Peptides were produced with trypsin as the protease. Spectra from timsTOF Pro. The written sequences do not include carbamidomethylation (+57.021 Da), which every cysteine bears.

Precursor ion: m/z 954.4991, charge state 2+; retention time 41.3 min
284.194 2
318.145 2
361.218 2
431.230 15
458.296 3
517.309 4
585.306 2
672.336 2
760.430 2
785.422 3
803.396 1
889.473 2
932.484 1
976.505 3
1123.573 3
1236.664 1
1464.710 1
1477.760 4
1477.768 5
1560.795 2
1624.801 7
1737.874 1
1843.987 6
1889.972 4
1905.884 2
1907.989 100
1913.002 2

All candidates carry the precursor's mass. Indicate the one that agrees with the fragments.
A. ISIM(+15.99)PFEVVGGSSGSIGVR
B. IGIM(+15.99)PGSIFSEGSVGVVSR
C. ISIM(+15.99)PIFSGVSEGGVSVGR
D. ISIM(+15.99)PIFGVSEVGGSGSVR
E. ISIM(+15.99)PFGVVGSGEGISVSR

Answer: B

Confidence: high, 99%
Fragment assignments: 284.194 (b3), 361.218 (y3), 431.230 (b4), 517.309 (y5), 585.306 (b6), 672.336 (b7), 760.430 (y8), 785.422 (b8), 889.473 (y9), 932.484 (b9), 976.505 (y10), 1123.573 (y11), 1236.664 (y12), 1477.768 (y15), 1560.795 (y16-CH4SO), 1624.801 (y16), 1737.874 (y17), 1907.989 (precursor)